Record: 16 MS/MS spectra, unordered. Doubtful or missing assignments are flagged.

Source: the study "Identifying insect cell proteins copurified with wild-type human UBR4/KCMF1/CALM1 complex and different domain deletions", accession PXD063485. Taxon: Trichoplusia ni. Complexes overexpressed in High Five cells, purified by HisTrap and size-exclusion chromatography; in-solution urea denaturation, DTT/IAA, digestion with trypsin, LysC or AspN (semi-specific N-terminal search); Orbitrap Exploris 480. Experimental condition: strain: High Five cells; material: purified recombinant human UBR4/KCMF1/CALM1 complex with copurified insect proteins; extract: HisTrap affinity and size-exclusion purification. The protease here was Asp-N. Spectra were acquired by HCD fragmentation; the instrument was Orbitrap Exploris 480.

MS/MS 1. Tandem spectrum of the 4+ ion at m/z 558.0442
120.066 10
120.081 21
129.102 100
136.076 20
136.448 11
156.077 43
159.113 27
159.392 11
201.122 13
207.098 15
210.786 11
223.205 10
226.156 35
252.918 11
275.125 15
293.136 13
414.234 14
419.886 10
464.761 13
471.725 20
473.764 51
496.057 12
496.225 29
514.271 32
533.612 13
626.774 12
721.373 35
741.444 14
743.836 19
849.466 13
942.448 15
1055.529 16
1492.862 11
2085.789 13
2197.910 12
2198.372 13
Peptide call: DGKVHSNFGLIDPKTGKVEST
Confidence: good, 90%
Close rivals: none
Elemental formula: C97H157N27O33
Precursor error: +1.8 ppm
Share of listed intensity explained: 30%
Assigned peaks:
120.066 y1
207.098 y2
721.373 y7
849.466 y8
473.764 y9^2
942.448 b9
471.725 b9^2
1055.529 b10
464.761 y9-18^2
414.234 int GKVE
120.081 imm(F)

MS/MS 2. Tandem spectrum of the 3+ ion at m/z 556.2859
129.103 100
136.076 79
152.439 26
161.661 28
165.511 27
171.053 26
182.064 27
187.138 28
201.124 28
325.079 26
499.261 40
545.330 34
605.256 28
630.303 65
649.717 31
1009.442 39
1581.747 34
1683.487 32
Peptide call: DLRNMYSEIDIKVA
Confidence: good, 90%
Close rivals: none
Elemental formula: C72H119N19O24S
Precursor error: -2.2 ppm
Share of listed intensity explained: 41%
Assigned peaks:
545.330 y5
499.261 b4
630.303 b5
1009.442 b8
201.124 a2
136.076 imm(Y)

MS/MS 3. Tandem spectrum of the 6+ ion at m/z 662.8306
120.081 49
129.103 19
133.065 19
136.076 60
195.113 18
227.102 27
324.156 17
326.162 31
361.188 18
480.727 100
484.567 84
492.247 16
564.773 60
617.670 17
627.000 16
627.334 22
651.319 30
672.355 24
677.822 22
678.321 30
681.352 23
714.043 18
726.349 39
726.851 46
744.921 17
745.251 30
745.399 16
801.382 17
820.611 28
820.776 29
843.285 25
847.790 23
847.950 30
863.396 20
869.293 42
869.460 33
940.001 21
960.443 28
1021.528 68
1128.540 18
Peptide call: DTLNNSKNRGFLKGFSVYPPPSTPPEPAPPDHRMHA
Confidence: tentative, 60%
Close rivals: other (tentative, 40%)
Assigned peaks:
651.319 y5
326.162 y5^2
863.396 y7
960.443 y8
480.727 y8^2
1128.540 y10
564.773 y10^2
677.822 y12^2
726.349 y13^2
484.567 y13^3
940.001 b17^2
627.000 b17^3
1021.528 b18^2
681.352 b18^3
195.113 int PP
227.102 int PE
324.156 int PPE
492.247 int PPEPA
120.081 imm(F)
136.076 imm(Y)
627.334 b17^3 isotope
678.321 y12^2 isotope
726.851 y13^2 isotope

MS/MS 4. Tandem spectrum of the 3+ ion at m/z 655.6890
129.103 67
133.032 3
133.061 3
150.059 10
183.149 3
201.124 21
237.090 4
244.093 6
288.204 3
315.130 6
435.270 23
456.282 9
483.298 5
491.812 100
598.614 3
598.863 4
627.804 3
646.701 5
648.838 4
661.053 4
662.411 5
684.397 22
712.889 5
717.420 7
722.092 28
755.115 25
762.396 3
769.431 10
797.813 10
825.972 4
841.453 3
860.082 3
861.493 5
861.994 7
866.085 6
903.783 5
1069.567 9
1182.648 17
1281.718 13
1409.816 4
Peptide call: DQAILKYVC[+57.0215]TSLRELR
Confidence: good, 90%
Close rivals: none
Elemental formula: C85H145N25O26S
Precursor error: -3.1 ppm
Share of listed intensity explained: 11%
Assigned peaks:
288.204 y2
648.838 y10^2
712.889 y11^2
769.431 y12^2
825.972 y13^2
861.493 y14^2
244.093 b2
315.130 b3
861.994 y14^2 isotope

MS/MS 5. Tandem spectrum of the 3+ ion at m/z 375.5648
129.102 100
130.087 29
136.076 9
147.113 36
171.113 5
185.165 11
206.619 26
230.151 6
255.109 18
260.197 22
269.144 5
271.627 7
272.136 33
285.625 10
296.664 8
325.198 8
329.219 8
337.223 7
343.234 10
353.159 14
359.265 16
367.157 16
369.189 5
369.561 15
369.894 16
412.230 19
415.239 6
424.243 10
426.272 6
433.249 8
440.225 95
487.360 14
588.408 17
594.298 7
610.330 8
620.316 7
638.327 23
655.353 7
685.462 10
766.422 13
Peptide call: DRPAPTKVIK
Confidence: firm, 99%
Close rivals: none
Elemental formula: C50H89N15O14
Precursor error: +1.1 ppm
Share of listed intensity explained: 82%
Assigned peaks:
147.113 y1
260.197 y2
359.265 y3
487.360 y4
588.408 y5
685.462 y6
343.234 y6^2
337.223 y9^3
272.136 b2
369.189 b3
440.225 b4
269.144 b5^2
638.327 b6
766.422 b7
433.249 b8^2
129.102 y1-18
130.087 y1-17
255.109 b2-17
620.316 b6-18
424.243 b8-18^2
412.230 a4
610.330 a6
369.561 precursor-18^3
230.151 int TK
325.198 int RPA
329.219 int TKV
426.272 int PTKV
369.894 precursor-18^3 isotope

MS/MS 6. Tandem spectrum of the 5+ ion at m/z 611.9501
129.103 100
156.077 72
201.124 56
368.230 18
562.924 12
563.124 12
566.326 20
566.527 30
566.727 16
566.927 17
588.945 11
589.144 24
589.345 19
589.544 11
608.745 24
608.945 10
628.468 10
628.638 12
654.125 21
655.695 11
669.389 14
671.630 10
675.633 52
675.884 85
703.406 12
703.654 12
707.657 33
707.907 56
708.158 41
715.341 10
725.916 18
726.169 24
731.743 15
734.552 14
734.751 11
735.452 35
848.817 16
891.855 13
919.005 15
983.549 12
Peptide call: DIKSTGVKRAGEGRLPGASPSKQPKQILH
Confidence: tentative, 60%
Close rivals: other (tentative, 40%)
Assigned peaks:
156.077 y1
735.452 y6
368.230 y6^2
566.326 y27^5
588.945 y28^5
731.743 b22^3
201.124 a2
566.527 y27^5 isotope
566.727 y27^5 2nd isotope
566.927 y27^5 3rd isotope
589.144 y28^5 isotope
589.345 y28^5 2nd isotope
589.544 y28^5 3rd isotope

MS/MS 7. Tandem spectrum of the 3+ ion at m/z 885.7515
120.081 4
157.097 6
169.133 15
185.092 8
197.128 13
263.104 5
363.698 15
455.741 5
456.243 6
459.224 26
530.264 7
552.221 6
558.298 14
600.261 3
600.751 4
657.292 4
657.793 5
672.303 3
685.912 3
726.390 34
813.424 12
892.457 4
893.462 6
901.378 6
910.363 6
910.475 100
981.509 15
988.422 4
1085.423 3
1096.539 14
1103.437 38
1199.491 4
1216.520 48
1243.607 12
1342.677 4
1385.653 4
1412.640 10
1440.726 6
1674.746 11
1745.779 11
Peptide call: DSNAQRNDSDLPVFDAPSPAPRAQS
Confidence: firm, 99%
Close rivals: none
Elemental formula: C110H171N35O42
Precursor error: +0.2 ppm
Share of listed intensity explained: 93%
Assigned peaks:
558.298 y5
726.390 y7
363.698 y7^2
813.424 y8
910.475 y9
455.741 y9^2
981.509 y10
1096.539 y11
1243.607 y12
1342.677 y13
672.303 b6
901.378 b8
1103.437 b10
552.221 b10^2
1216.520 b11
657.292 b12^2
1412.640 b13
1674.746 b15
1745.779 b16
892.457 y9-18
1085.423 b10-18
1199.491 b11-17
157.097 int PS-28
169.133 int PV-28
185.092 int PS
197.128 int PV
263.104 int FD
459.224 int PVFD
530.264 int PVFDA
120.081 imm(F)
456.243 y9^2 isotope
657.793 b12^2 isotope

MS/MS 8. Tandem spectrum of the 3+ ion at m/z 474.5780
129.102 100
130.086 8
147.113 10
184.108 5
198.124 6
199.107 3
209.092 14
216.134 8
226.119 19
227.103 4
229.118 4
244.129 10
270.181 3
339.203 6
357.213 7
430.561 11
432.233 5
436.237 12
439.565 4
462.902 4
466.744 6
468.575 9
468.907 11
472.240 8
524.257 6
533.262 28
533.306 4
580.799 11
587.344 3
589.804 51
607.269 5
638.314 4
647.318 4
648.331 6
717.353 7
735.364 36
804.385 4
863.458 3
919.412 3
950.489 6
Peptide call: DKLDSKSDRTEK
Confidence: firm, 99%
Close rivals: none
Elemental formula: C57H100N18O24
Precursor error: -2.5 ppm
Share of listed intensity explained: 85%
Assigned peaks:
147.113 y1
533.306 y4
648.331 y5
735.364 y6
863.458 y7
432.233 y7^2
950.489 y8
533.262 y9^2
589.804 y10^2
436.237 y11^3
244.129 b2
357.213 b3
472.240 b4
638.314 b11^2
129.102 y1-18
130.086 y1-17
717.353 y6-18
466.744 y8-18^2
524.257 y9-18^2
580.799 y10-18^2
226.119 b2-18
227.103 b2-17
339.203 b3-18
216.134 a2
468.575 precursor-18^3
468.907 precursor-17^3
229.118 int LD

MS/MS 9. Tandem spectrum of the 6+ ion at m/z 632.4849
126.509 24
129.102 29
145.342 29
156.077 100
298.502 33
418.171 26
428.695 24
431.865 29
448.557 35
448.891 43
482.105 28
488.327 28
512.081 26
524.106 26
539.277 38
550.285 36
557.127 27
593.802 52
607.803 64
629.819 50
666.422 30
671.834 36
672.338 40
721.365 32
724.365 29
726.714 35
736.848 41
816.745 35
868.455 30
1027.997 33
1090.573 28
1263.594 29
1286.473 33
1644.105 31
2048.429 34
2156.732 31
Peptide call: DRKPPEEPQHQPPAKPEKVEPAHNHQHTEKHH
Confidence: tentative, 60%
Close rivals: other (tentative, 40%)
Assigned peaks:
156.077 y1
736.848 y12^2
1027.997 y17^2
816.745 y21^3
539.277 b9^2
607.803 b10^2
671.834 b11^2
868.455 b15^2
672.338 b11^2 isotope

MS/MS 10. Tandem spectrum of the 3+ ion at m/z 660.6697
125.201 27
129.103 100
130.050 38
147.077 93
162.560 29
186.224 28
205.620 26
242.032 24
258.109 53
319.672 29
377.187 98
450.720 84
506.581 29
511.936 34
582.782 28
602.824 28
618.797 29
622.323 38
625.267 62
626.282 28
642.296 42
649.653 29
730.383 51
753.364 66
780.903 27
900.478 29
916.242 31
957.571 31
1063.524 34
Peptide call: DSREHKFYATKITQQQ
Confidence: good, 90%
Close rivals: none
Elemental formula: C86H134N26O28
Precursor error: +0.6 ppm
Share of listed intensity explained: 42%
Assigned peaks:
147.077 y1
625.267 b5
753.364 b6
377.187 b6^2
450.720 b7^2
130.050 y1-17
258.109 y2-17
900.478 y8-17

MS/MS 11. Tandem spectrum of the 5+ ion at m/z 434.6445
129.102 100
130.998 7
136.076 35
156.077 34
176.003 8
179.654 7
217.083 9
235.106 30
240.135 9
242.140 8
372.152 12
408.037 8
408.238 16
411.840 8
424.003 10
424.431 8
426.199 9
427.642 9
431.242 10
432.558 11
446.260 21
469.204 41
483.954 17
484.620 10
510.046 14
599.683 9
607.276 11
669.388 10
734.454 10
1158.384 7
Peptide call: DEKAYLIKQIKELKPSEH
Confidence: good, 90%
Close rivals: none
Elemental formula: C98H161N25O30
Precursor error: +0.9 ppm
Share of listed intensity explained: 48%
Assigned peaks:
156.077 y1
372.152 y3
469.204 y4
235.106 y4^2
446.260 y11^3
483.954 y12^3
599.683 y15^3
607.276 b5
426.199 b4-18
217.083 a2
431.242 precursor-17^5
136.076 imm(Y)

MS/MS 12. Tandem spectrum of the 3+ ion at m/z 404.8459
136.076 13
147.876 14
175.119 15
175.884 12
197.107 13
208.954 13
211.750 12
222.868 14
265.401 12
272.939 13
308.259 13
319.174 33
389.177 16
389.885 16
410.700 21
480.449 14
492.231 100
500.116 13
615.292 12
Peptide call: DNYREESGSR
Confidence: good, 90%
Close rivals: none
Elemental formula: C47H73N17O21
Precursor error: -0.7 ppm
Share of listed intensity explained: 53%
Assigned peaks:
175.119 y1
319.174 y3
410.700 y7^2
492.231 y8^2
389.177 y4-17
136.076 imm(Y)

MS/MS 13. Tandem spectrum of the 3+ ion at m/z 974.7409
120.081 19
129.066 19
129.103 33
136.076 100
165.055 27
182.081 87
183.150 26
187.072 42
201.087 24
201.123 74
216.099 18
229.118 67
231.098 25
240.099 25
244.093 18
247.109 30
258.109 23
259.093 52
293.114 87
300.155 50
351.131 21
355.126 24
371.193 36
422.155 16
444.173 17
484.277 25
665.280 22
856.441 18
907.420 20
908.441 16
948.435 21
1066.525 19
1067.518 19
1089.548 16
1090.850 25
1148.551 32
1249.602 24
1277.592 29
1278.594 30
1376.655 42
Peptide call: DLAALEKDYEEVGM[+15.9949]DSAEGEGEGAEEY
Confidence: good, 90%
Close rivals: none
Elemental formula: C121H180N28O54S
Precursor error: +3.0 ppm
Share of listed intensity explained: 72%
Assigned peaks:
182.081 y1
229.118 b2
300.155 b3
371.193 b4
484.277 b5
856.441 b8
1148.551 b10
1277.592 b11
1376.655 b12
293.114 y2-18
422.155 y3-18
201.123 a2
1249.602 a11
129.066 int GA
187.072 int EG
201.087 int AE
231.098 int EE-28
240.099 int AEG-18
244.093 int GEG
258.109 int AEG
259.093 int EE
136.076 imm(Y)
1278.594 b11 isotope

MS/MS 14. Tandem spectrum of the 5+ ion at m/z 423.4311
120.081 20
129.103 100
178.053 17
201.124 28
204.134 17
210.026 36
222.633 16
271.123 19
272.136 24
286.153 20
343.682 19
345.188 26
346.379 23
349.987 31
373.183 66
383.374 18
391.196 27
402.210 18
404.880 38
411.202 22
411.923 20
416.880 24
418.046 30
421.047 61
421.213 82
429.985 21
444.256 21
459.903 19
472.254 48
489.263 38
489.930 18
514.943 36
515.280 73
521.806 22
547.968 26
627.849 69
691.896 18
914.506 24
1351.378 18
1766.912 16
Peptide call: DRTVVC[+57.0215]KHWLRGLC[+57.0215]KKG
Confidence: good, 90%
Close rivals: none
Elemental formula: C91H153N31O23S2
Precursor error: -0.3 ppm
Share of listed intensity explained: 28%
Assigned peaks:
204.134 y2
627.849 y10^2
691.896 y11^2
514.943 y12^3
547.968 y13^3
272.136 b2
373.183 b3
472.254 b4
345.188 a3
444.256 a4

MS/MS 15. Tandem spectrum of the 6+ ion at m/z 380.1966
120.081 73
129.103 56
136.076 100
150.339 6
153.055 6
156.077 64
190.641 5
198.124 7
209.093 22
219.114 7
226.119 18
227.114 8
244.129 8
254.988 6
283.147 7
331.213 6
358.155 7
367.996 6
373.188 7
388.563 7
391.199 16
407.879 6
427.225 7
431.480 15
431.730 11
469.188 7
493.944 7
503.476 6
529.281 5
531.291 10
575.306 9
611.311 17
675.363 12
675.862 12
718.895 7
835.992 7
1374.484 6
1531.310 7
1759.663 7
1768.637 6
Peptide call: DKFYMNKKSLQRHIEMAH
Confidence: good, 90%
Close rivals: none
Elemental formula: C100H158N30O27S2
Precursor error: +0.2 ppm
Share of listed intensity explained: 60%
Assigned peaks:
156.077 y1
227.114 y2
358.155 y3
611.311 y10^2
407.879 y10^3
675.363 y11^2
531.291 y13^3
244.129 b2
391.199 b3
469.188 y4-18
226.119 b2-18
373.188 b3-18
120.081 imm(F)
136.076 imm(Y)
675.862 y11^2 isotope

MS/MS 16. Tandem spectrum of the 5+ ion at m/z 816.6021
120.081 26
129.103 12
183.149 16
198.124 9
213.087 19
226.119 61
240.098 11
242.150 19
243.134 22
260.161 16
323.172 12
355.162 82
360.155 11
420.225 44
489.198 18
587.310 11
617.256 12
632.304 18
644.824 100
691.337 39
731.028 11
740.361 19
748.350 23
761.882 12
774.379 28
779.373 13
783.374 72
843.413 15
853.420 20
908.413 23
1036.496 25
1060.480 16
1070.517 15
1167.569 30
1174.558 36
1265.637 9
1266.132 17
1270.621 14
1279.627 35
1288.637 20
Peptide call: DRPLATPRHEDPHYTLGDFEPLPQEPPPQPDFEQL
Confidence: good, 90%
Close rivals: none
Elemental formula: C184H268N48O58
Precursor error: +6.0 ppm
Share of listed intensity explained: 85%
Assigned peaks:
260.161 y2
748.350 y6
1070.517 y9
1167.569 y10
587.310 b10^2
1288.637 b11
644.824 b11^2
761.882 b13^2
843.413 b14^2
1036.496 b18^2
691.337 b18^3
740.361 b19^3
1174.558 b20^2
783.374 b20^3
1279.627 b22^2
853.420 b22^3
242.150 y2-18
243.134 y2-17
1270.621 b11-18
198.124 int PQ-28
213.087 int DP
226.119 int PQ
323.172 int PPQ
355.162 int PQE
360.155 int PDF
420.225 int PPPQ
489.198 int DFEP
617.256 int PDFEQ
632.304 int PPPQPD
120.081 imm(F)